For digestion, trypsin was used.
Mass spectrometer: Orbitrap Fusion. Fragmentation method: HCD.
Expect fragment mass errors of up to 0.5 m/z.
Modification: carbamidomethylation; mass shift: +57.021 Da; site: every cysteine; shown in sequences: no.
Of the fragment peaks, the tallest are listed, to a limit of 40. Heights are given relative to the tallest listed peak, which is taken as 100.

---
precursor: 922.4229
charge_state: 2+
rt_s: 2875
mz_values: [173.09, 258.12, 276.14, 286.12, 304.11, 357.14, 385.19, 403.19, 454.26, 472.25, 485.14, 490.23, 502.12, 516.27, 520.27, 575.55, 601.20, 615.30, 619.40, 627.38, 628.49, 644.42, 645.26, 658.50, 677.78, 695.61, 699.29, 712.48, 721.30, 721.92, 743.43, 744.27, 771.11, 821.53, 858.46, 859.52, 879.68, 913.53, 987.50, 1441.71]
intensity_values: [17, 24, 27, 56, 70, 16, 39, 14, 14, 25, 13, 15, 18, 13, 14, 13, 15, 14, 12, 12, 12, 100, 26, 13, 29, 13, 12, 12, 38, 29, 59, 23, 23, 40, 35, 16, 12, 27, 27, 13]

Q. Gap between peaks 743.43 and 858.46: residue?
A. For a gap of 115.03, the match is aspartate (D), with residue mass 115.03.

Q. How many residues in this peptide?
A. 16 residues in total.

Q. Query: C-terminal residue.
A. It is lysine (K).

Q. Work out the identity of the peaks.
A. 644.42 = y5+; 743.43 = y6+; 858.46 = y7+; 987.50 = y8+; 677.78 = y11++; 1441.71 = y12+; 721.30 = y12++; 771.11 = y13++; 821.53 = y14++; 304.11 = b3+; 403.19 = b4+; 490.23 = b5+; 258.12 = y2-H2O+; 627.38 = y5-NH3+; 712.48 = y12-H2O++; 286.12 = b3-H2O+; 385.19 = b4-H2O+; 472.25 = b5-H2O+; 619.40 = b6-H2O+; 276.14 = y2+ or a3+; 913.53 = precursor-H2O++; 645.26 = y5+ M+1; 744.27 = y6+ M+1; 859.52 = y7+ M+1

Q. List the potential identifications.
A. SDTVSFGYEDVPRDEK
ID confidence: very strong, 99%
Also possible: none

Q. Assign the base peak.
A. It is y5+ at m/z 644.42: the last 5 residues (PRDEK), charge 1+.

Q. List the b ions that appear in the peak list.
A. b3, b4 and b5.